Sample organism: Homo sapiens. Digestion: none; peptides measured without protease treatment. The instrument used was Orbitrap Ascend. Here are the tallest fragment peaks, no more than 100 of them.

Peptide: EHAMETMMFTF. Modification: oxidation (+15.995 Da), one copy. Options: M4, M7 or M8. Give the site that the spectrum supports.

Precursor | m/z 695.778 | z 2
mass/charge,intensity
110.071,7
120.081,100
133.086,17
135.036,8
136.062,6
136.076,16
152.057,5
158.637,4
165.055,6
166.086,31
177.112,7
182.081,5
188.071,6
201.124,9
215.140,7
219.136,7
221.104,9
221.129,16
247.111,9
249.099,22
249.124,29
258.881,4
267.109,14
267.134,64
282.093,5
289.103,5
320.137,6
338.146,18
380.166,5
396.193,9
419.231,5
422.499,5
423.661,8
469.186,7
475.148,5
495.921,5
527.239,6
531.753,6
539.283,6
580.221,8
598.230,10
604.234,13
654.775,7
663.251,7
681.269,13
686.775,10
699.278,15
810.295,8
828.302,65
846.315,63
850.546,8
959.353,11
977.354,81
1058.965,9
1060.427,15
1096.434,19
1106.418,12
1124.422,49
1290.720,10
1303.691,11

For b7++ at 423.661 and b7 at 846.315, M7 gives a match and placement on M8 gives none. The site that agrees with b4 at 469.186, b5 at 598.230 and b6 at 699.278 is M7 and not M4. Modification site M7, peptide EHAMETM[Oxidation]MFTF.

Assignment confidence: 0.99
Peak annotations: y1 = 166.086, y2 = 267.134, b2 = 267.109, b3 = 338.146, b4 = 469.186, b5 = 598.230, b6 = 699.278, b7 = 846.315, b7++ = 423.661, b8 = 977.354, b9 = 1124.422, y2-H2O = 249.124, y3-H2O = 396.193, b2-H2O = 249.099, b3-H2O = 320.137, b5-H2O = 580.221, b6-H2O = 681.269, b7-H2O = 828.302, b9-CH4SO = 1060.427, b9-H2O = 1106.418, b10-H2O++ = 604.234, a9 = 1096.434, prec-H2O++ = 686.775, int MFT = 380.166, immonium H = 110.071, immonium F = 120.081